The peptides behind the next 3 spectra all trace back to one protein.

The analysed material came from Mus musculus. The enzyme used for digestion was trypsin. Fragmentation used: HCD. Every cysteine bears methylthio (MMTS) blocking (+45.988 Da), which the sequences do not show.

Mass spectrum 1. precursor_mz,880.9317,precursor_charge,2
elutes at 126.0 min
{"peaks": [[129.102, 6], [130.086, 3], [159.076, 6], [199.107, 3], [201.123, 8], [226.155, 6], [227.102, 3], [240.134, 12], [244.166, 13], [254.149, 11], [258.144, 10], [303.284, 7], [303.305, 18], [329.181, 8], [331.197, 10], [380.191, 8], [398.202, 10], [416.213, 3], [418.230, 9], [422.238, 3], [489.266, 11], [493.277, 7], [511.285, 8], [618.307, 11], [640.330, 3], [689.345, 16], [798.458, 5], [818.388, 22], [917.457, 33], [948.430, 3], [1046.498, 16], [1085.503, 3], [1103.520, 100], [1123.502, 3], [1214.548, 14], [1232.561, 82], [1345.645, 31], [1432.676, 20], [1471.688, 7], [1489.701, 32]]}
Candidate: ASLGSLEGEVEAEASSPK
Probability correct: 99%
Peaks accounted for:
  129.10 y_1-H2O
  130.09 y_1-NH3
  159.08 b_2
  201.12 internal SL
  226.16 y_2-H2O
  240.13 internal SLG-H2O
  244.17 y_2
  254.15 b_3-H2O
  258.14 internal SLG
  329.18 b_4
  331.20 y_3
  398.20 b_5-H2O
  416.21 b_5
  418.23 y_4
  489.27 y_5
  511.29 b_6-H2O
  618.31 y_6
  640.33 b_7-H2O
  689.35 y_7
  818.39 y_8
  917.46 y_9
  1046.50 y_10
  1085.50 y_11-H2O
  1103.52 y_11
  1214.55 y_12-H2O
  1232.56 y_12
  1345.65 y_13
  1432.68 y_14
  1471.69 y_15-H2O
  1489.70 y_15

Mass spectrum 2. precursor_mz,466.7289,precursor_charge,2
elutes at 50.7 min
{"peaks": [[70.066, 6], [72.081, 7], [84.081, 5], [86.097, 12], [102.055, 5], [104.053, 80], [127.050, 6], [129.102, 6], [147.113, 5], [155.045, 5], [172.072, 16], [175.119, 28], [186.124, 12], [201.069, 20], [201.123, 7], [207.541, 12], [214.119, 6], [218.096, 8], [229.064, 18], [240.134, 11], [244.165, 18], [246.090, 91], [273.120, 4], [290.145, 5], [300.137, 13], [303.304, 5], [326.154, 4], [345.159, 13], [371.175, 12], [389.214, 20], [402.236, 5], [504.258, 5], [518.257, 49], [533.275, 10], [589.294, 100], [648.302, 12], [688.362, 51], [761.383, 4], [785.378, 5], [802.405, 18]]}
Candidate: GNLDMSAPK
Probability correct: 99%
Peaks accounted for:
  70.07 imm(P)
  84.08 imm(K-NH3)
  86.10 imm(L/I)
  104.05 imm(M)
  129.10 y_1-H2O
  147.11 y_1
  155.05 b_2-NH3
  172.07 b_2
  244.17 y_2
  402.24 y_4
  533.28 y_5
  648.30 y_6
  761.38 y_7

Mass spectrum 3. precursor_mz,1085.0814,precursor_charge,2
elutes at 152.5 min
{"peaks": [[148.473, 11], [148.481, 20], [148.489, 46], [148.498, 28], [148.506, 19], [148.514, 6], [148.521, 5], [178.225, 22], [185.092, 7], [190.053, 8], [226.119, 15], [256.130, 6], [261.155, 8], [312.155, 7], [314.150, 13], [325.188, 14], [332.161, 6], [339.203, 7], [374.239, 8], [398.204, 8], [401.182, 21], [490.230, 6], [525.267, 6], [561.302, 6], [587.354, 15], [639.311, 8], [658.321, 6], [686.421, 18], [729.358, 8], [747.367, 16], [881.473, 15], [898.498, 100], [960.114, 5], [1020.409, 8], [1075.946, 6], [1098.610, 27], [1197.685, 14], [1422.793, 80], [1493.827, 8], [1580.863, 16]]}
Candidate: APSFSVSAPQVSIPDVNVNLK
Probability correct: 99%
Peaks accounted for:
  185.09 internal PS
  226.12 internal PQ
  256.13 b_3
  312.16 internal PDV
  314.15 internal PSF-H2O
  325.19 internal PQV
  332.16 internal PSF
  374.24 y_3
  490.23 b_5
  525.27 internal PDVNV
  587.35 y_5
  639.31 internal PDVNVN
  658.32 b_7-H2O
  686.42 y_6
  729.36 b_8-H2O
  747.37 b_8
  881.47 y_8-NH3
  898.50 y_8
  1098.61 y_10
  1197.69 y_11
  1422.79 y_13
  1493.83 y_14
  1580.86 y_15

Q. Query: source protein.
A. AHNAK nucleoprotein (Ahnak, E9Q616).